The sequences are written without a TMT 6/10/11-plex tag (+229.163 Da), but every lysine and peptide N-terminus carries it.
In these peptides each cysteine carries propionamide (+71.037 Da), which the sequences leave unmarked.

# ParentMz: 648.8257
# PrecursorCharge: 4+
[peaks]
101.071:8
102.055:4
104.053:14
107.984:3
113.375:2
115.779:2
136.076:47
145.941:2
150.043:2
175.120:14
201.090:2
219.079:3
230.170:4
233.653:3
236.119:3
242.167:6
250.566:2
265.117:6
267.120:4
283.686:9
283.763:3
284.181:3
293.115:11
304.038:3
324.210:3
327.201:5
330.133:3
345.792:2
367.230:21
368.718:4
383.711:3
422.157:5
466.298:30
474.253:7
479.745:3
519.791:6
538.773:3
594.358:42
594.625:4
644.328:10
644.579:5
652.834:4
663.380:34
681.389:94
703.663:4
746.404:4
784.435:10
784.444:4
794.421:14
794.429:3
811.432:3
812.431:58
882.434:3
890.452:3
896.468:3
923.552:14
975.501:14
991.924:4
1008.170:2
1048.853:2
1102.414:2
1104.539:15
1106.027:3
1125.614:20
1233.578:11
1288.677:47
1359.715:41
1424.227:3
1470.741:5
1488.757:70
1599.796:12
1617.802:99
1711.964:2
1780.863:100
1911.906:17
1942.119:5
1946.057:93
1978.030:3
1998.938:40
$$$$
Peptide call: HVQSMYEEAYSDYLKDR [confident]
Chemical formula: C109[13C]8H176N26[15N]2O36S | Calculated monoisotopic mass: 2591.2732 Da | Mass error: +0.2 ppm | Share of listed intensity explained: 81% | Protein match: Tetraspanin-2 (Tspan2, Q922J6) | Protein positions: 119-135
Peak annotations:
* 101.071 = Q immonium
* 102.055 = E immonium
* 104.053 = M immonium
* 136.076 = Y immonium
* 175.120 = y1
* 201.090 = internal EA
* 219.079 = internal SM
* 230.170 = whole tag
* 233.653 = b2 2+
* 265.117 = internal YE-CO
* 293.115 = internal YE
* 324.210 = y3 2+
* 330.133 = internal EEA
* 367.230 = b1
* 422.157 = internal YEE
* 466.298 = b2
* 519.791 = y6 2+
* 594.358 = b3
* 644.328 = precursor-H2O 4+
* 644.579 = precursor-H2O 4+ iso1
* 663.380 = b4-H2O
* 681.389 = b4
* 784.435 = a5
* 794.421 = b5-H2O
* 812.431 = b5
* 923.552 = y5
* 975.501 = b6
* 1104.539 = b7
* 1125.614 = y7
* 1233.578 = b8
* 1288.677 = y8
* 1359.715 = y9
* 1470.741 = y10-H2O
* 1488.757 = y10
* 1599.796 = y11-H2O
* 1617.802 = y11
* 1780.863 = y12
* 1911.906 = y13
* 1998.938 = y14

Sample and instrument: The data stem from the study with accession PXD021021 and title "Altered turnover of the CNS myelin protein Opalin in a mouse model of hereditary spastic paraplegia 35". Sample origin: Mus musculus. Experimental condition: material: brain myelin; mixed conditions: wild type and FA2H knockout at 6, 13 and 17 months. The peptides result from digestion with trypsin. Note that the instrument was LTQ Orbitrap Velos. Where isotope peaks gave a fragment's charge, it was converted to its singly charged m/z.